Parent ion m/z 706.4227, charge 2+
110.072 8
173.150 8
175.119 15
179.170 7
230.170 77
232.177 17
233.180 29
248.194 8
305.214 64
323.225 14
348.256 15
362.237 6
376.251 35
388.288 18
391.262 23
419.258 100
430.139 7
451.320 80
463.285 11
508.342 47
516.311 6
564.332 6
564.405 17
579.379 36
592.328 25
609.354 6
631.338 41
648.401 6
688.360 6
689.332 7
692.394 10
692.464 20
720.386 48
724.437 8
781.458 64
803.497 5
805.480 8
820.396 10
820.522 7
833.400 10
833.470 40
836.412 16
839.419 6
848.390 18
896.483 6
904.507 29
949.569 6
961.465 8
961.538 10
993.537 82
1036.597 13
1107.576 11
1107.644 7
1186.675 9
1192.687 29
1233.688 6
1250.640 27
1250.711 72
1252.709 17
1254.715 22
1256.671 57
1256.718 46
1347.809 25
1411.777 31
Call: [+304.2071]-ASEQLAGK[+304.2071]
Reliability: 0.99
Molecular formula: C49[13C]14H108N12[15N]4O19
Theoretical neutral mass: 1410.8328 Da
Intensity explained: 33%
Bonds covered: 7 of 7
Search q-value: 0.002
Protein match: Arginase-1 (ARG1, P05089)
Fragment ions: 305.214 whole tag; 348.256 a(1); 376.251 b(1); 451.320 y(1); 463.285 b(2); 508.342 y(2); 564.332 a(3); 579.379 y(3); 592.328 b(3); 692.394 a(4); 692.464 y(4); 720.386 b(4); 803.497 y(5)-NH3; 805.480 a(5); 820.522 y(5); 833.470 b(5); 904.507 b(6); 949.569 y(6); 1036.597 y(7)

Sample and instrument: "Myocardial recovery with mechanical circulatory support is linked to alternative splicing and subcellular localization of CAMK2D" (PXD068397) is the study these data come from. The origin of the sample is Homo sapiens. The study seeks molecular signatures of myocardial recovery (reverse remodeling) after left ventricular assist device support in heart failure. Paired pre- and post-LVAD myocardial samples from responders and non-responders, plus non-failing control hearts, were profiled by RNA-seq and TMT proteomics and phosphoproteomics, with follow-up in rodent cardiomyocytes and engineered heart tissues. For digestion, trypsin was used. Data were collected on Q Exactive HF-X. The peak lists were processed by MaxQuant, which moves fragments of known charge to their 1+ m/z.